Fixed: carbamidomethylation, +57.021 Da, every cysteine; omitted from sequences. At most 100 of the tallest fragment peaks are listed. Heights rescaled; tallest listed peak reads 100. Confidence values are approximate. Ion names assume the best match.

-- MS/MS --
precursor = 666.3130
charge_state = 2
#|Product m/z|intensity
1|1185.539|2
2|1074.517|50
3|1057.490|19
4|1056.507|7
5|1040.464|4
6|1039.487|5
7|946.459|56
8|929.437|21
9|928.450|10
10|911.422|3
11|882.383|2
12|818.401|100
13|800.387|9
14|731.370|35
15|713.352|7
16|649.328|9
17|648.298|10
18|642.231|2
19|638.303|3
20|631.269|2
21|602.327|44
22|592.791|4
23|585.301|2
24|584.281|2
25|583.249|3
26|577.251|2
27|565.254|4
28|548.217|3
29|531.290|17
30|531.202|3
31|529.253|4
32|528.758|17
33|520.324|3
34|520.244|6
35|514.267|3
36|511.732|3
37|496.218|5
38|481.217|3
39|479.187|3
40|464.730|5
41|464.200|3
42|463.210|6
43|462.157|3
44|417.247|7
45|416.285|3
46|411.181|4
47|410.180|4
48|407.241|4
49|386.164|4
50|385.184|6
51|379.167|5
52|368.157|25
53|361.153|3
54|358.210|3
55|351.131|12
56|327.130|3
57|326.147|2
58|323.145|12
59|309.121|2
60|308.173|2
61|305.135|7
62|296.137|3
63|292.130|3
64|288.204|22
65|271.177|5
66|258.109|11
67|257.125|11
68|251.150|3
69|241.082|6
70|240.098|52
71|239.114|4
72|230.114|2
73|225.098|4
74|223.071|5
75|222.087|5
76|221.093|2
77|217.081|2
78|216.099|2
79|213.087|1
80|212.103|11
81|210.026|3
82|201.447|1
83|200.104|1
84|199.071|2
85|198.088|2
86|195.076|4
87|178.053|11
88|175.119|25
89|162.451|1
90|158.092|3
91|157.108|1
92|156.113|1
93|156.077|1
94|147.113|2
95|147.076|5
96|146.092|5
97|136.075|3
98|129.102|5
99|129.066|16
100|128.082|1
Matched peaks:
175.119,y1 +R
288.204,y2 +L
417.247,y3 +E
531.290,y4 +N
602.327,y5 +A
731.370,y6 +E
818.401,y7 +S
946.459,y8 +Q
1074.517,y9 +Q
258.109,b2 +EQ
386.164,b3 +Q
157.108,y1-H2O
158.092,y1-NH3
271.177,y2-NH3
514.267,y4-NH3
585.301,y5-NH3
713.352,y6-H2O
800.387,y7-H2O
928.450,y8-H2O
929.437,y8-NH3
464.730,y8-H2O++
1056.507,y9-H2O
1057.490,y9-NH3
528.758,y9-H2O++
529.253,y9-NH3++
592.791,y10-H2O++
240.098,b2-H2O
241.082,b2-NH3
368.157,b3-H2O
496.218,b4-H2O
583.249,b5-H2O
230.114,a2
198.088,internal QS-H2O
199.071,internal SE-H2O
216.099,internal QS
217.081,internal SE
257.125,internal QQ
385.184,internal QQQ
Candidate: EQQQSEANELR [99%]
Modifications: none | Monoisotopic mass: 1330.6113 Da | Mass error: +0.1 ppm | Matched intensity: 71% | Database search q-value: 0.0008 | Species: Mus musculus | Observed mass: 1330.611 Da

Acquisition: The origin of the sample is Mus musculus. Sample details: strain: EGFP-SSC cell line; material: spermatogonial stem cell lysate; treatment: H3S10ph peptide bait; time: 48 h differentiation co-culture; extract: biotin-streptavidin peptide pull-down, on-bead digest. Protein cleavage by trypsin. What were the spectra measured on? Orbitrap Fusion Lumos. Where isotope peaks gave a fragment's charge, it was converted to its singly charged m/z.